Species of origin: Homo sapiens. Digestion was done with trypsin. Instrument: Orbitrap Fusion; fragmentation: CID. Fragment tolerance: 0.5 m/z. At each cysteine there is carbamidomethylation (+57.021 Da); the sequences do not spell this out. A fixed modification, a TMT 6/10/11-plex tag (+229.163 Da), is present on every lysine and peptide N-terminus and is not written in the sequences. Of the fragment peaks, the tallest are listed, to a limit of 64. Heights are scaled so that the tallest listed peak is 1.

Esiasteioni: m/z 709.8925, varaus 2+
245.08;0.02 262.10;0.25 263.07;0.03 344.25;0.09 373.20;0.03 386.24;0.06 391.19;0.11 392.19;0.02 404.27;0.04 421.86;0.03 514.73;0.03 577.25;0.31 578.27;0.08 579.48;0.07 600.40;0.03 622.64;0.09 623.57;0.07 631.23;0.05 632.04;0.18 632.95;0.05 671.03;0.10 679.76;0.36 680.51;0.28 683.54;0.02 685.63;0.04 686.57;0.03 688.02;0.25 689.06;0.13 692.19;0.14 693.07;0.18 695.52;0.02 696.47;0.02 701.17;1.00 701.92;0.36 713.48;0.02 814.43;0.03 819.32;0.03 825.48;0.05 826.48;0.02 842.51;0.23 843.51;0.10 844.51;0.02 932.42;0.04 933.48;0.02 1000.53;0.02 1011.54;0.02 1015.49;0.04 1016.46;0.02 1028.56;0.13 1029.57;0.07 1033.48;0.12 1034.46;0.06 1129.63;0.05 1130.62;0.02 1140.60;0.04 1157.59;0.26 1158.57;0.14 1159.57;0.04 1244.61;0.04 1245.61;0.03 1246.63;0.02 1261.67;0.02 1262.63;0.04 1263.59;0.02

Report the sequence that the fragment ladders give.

With m/z 709.8925 and charge 2+, the precursor has a neutral mass of 1417.770 Da.

Series: y; read from: C-terminus; start: water plus a proton (19.018):
y2 262.10: +243.08 = a mass that would fit D + Q, or E + N, or G + W, or R + S
y3 391.19: +129.09 = E
y 577.25: +186.06 = a mass that would fit W, or A + D, or E + G, or S + V
y 819.32: +242.07 = a mass that would fit E + L/I, or N + Q
y 932.42: +113.10 = L/I
y 1033.48: +101.06 = T
From the final y ion to the full peptide (MH+): 385.30 = R with the terminal +229.16

b series read N-terminus first; origin at a proton (1.007):
b1 386.24: +385.23 = R with the terminal +229.16
b3 600.40: +214.16 = a mass that would fit D + V, or L/I + T
b4 713.48: +113.08 = L/I
b5 842.51: +129.03 = E
b 1028.56: +186.05 = a mass that would fit W, or A + D, or E + G, or S + V
b 1157.59: +129.03 = E
b 1244.61: +87.02 = S
Whole peptide (MH+, less water) minus the last b ion: 156.16 = R

Reading, N- to C-terminus: RTLLE(186.05 Da)ESR (unresolved stretches are given as masses). Mass does not tell L from I, so L stands for either.

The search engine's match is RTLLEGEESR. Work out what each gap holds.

186.05 = GE (calculated 186.064)
Whole peptide: calculated 1417.773 Da, measured 1417.770.

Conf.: 99%
Ions assigned: [(245.08, "y2-NH3"), (262.10, "y2"), (373.20, "y3-H2O"), (386.24, "b1"), (391.19, "y3"), (392.19, "y3 M+1"), (577.25, "y5"), (578.27, "y5 M+1"), (600.40, "b3"), (695.52, "b4-H2O"), (696.47, "b4-NH3"), (701.17, "p-H2O(2+)"), (713.48, "b4"), (819.32, "y7"), (825.48, "b5-NH3"), (826.48, "b5-NH3 M+1"), (842.51, "b5"), (843.51, "b5 M+1"), (932.42, "y8"), (933.48, "y8 M+1"), (1000.53, "a7"), (1011.54, "b7-NH3"), (1015.49, "y9-H2O"), (1028.56, "b7"), (1029.57, "b7 M+1"), (1033.48, "y9"), (1034.46, "y9 M+1"), (1129.63, "a8"), (1140.60, "b8-NH3"), (1157.59, "b8"), (1158.57, "b8 M+1"), (1244.61, "b9"), (1245.61, "b9 M+1")]